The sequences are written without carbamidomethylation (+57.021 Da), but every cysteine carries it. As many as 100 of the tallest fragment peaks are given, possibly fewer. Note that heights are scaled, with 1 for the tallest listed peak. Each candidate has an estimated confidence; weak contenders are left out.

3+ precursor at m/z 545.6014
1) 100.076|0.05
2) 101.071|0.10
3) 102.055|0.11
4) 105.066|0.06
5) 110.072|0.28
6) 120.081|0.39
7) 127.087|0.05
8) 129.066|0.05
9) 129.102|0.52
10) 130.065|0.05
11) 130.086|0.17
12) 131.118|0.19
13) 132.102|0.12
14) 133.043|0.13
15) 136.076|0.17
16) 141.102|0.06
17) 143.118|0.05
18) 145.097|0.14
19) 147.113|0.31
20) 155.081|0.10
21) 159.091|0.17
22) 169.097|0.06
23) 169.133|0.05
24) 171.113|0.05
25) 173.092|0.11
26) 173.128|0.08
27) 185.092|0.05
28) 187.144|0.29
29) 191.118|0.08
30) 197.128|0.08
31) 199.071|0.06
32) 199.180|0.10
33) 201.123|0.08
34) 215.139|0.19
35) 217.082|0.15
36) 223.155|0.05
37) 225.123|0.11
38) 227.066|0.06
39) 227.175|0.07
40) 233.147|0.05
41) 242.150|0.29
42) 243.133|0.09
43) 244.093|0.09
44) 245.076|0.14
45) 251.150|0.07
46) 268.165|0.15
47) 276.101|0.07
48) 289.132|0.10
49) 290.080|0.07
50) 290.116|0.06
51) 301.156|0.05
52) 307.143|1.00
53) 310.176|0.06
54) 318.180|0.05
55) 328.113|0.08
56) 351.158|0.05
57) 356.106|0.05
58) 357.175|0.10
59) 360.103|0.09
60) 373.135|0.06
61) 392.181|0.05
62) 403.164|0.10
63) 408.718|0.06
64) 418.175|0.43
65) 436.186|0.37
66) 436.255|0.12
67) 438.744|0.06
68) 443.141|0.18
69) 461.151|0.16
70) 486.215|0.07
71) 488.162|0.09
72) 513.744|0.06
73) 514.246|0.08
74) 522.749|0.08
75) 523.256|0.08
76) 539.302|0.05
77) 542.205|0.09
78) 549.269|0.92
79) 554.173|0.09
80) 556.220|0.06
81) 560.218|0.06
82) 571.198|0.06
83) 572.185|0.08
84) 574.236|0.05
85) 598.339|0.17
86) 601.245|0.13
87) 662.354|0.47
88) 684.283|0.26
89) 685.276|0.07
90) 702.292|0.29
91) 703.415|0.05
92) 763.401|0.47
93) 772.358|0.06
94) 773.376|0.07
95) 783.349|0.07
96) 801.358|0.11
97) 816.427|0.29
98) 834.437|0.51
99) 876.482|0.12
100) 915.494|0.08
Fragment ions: 101.071 -> immonium Q, 102.055 -> immonium E, 129.102 -> y1-18, 130.086 -> y1-17, 133.043 -> immonium C(cam), 143.118 -> internal VA-28, 145.097 -> internal AT-28, 147.113 -> y1, 155.081 -> internal AT-18, 171.113 -> internal VA, 173.092 -> internal AT, 173.128 -> internal TV-28, 187.144 -> internal TL-28, 197.128 -> internal TL-18, 199.071 -> internal DT-18, 199.180 -> internal LL-28, 201.123 -> internal TV, 215.139 -> internal TL, 217.082 -> internal DT, 225.123 -> b2-17, 227.066 -> internal DE-18, 227.175 -> internal LL, 242.150 -> b2, 243.133 -> internal LE, 244.093 -> internal QD, 245.076 -> internal DE, 289.132 -> y2-18, 290.080 -> internal EC, 290.116 -> y2-17, 307.143 -> y2, 357.175 -> b3, 360.103 -> internal DED, 373.135 -> internal QDE, 403.164 -> internal LEC, 408.718 -> y7-18^2, 418.175 -> y3-18, 436.186 -> y3, 461.151 -> internal DEDT, 486.215 -> b4, 488.162 -> internal QDED, 549.269 -> y4, 601.245 -> b5, 662.354 -> y5, 684.283 -> b6-18, 702.292 -> b6, 763.401 -> y6, 783.349 -> b7-18, 801.358 -> b7, 816.427 -> y7-18, 834.437 -> y7, 915.494 -> y8-18
Proposed peptide: LQDEDTVATLLECK [99%]
Elemental formula: C68H115N17O27S
Error: -2.8 ppm
Explained intensity: 70%
Taxon: Homo sapiens
Peptide ends: one end was not made by the enzyme
Order not shown by the fragments: L1-Q2

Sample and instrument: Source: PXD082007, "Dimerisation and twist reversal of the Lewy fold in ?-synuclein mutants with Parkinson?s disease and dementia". The material is from Homo sapiens. Recorded for this sample: material: brain; extract: sarkosyl-insoluble fraction; method: label-free LC-MS/MS, Q Exactive Plus. Proteolytic enzyme: trypsin. Dissociation method: HCD.